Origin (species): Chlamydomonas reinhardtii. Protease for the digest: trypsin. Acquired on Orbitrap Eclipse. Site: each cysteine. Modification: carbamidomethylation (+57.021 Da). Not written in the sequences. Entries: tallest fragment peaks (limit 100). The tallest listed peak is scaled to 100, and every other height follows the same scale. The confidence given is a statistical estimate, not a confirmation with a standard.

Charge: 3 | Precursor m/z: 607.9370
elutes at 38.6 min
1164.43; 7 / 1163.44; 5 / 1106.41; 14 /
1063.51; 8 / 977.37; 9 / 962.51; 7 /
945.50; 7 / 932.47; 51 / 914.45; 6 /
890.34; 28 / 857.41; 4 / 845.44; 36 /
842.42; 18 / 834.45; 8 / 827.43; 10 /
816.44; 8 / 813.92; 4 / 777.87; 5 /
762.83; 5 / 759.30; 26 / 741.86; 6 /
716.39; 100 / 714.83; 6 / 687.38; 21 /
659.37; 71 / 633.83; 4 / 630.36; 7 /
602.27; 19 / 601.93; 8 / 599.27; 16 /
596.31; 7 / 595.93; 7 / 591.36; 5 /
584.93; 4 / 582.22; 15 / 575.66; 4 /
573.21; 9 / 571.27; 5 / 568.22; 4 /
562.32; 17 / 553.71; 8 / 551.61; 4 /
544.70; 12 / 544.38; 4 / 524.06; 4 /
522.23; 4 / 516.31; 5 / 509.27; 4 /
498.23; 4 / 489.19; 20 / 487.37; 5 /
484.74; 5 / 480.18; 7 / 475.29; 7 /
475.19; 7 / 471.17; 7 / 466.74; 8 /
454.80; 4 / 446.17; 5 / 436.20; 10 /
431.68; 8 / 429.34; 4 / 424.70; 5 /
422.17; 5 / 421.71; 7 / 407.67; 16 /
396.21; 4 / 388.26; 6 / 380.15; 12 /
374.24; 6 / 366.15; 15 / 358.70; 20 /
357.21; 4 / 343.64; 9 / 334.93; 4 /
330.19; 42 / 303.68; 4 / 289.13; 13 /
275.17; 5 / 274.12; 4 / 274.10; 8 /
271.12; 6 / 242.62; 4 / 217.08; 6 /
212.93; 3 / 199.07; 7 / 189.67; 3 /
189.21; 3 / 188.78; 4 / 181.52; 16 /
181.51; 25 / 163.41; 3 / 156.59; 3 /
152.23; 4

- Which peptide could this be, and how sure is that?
  CKFYCMSEGPSTNLK
Match confidence: 99%
Alternatives: none

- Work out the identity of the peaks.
  199.07 is SE-H2O internal | 217.08 is SE internal | 271.12 is b2-H2O | 274.10 is SEG internal | 289.13 is b2 | 330.19 is y6++ | 357.21 is y3-NH3 | 358.70 is y7++ | 374.24 is y3 | 380.15 is b5++ | 436.20 is b3 | 466.74 is y9++ | 471.17 is FYC internal | 475.29 is y4 | 480.18 is b7-H2O++ | 489.19 is b7++ | 544.70 is b8-H2O++ | 553.71 is b8++ | 562.32 is y5 | 571.27 is a4 | 573.21 is b9-H2O++ | 582.22 is b9++ | 599.27 is b4 | 601.93 is parent-H2O+++ | 602.27 is parent-NH3+++ | 659.37 is y6 | 716.39 is y7 | 759.30 is b5 | 827.43 is y8-H2O | 845.44 is y8 | 890.34 is b6 | 914.45 is y9-H2O | 932.47 is y9 | 977.37 is b7 | 1063.51 is y10 | 1106.41 is b8 | 1163.44 is b9 | 1164.43 is b9 iso1